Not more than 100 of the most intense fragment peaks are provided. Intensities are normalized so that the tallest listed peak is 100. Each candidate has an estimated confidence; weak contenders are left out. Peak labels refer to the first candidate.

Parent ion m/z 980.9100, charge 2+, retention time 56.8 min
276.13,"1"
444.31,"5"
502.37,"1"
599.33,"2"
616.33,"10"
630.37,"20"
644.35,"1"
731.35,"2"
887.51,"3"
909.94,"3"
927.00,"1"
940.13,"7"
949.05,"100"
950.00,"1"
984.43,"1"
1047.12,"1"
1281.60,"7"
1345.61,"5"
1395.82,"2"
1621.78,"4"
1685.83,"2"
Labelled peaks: 630.37 (y(10)++) | 616.33 (y(5)+) | 1345.61 (b(10)+) | 444.31 (y(7)++) | 1621.78 (y(13)-NH3+) | 887.51 (y(7)+) | 599.33 (y(5)-NH3+) | 731.35 (y(6)+) | 502.37 (y(4)+) | 984.43 (y(8)-H2O+)
Putative peptide: [Formyl]-FM[Oxidation]YTDWADRDNPETR
How sure: 0.35

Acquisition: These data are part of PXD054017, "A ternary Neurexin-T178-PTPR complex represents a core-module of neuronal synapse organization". Species in the dataset: Mus musculus and Rattus norvegicus. The protease used was trypsin. Frag. method: CID. MS2 resolution: low (0.5 m/z tolerance).